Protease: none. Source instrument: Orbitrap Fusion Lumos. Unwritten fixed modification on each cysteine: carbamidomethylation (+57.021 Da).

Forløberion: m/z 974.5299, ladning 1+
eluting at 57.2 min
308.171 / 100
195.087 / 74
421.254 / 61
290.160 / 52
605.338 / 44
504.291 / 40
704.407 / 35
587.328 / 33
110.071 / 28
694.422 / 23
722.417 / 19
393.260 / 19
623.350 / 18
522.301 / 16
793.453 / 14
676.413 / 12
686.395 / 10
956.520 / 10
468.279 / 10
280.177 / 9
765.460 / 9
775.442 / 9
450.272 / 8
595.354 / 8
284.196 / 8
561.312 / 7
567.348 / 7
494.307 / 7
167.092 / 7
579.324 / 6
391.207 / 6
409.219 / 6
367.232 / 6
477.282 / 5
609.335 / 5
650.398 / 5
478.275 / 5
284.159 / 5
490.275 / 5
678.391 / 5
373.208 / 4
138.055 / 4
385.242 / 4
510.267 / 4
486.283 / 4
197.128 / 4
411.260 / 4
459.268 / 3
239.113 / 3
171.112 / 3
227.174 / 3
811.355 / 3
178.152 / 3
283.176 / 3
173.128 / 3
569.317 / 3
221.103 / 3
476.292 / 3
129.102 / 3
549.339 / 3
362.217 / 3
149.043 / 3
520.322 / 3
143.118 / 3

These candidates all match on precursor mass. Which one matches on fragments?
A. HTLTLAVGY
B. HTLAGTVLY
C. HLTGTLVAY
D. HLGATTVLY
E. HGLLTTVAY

E, that is, HGLLTTVAY. The b and y ions that match come to 4 for A, 3 for B, 5 for C, 2 for D and 7 for E.

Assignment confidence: 0.99
Ions assigned: b2 (195.087), b3 (308.171), b4 (421.254), b5 (522.301), b6 (623.350), b7 (722.417), b8 (793.453), b5-H2O (504.291), b6-H2O (605.338), b7-H2O (704.407), b8-H2O (775.442), a2 (167.092), a3 (280.177), a4 (393.260), a5 (494.307), a6 (595.354), a7 (694.422), a8 (765.460), p-H2O (956.520), internal-GL-CO (143.118), internal-GL (171.112), internal-LL (227.174), internal-GLL (284.196), internal-TTVA (373.208), internal-GLLT (385.242), immonium H (110.071)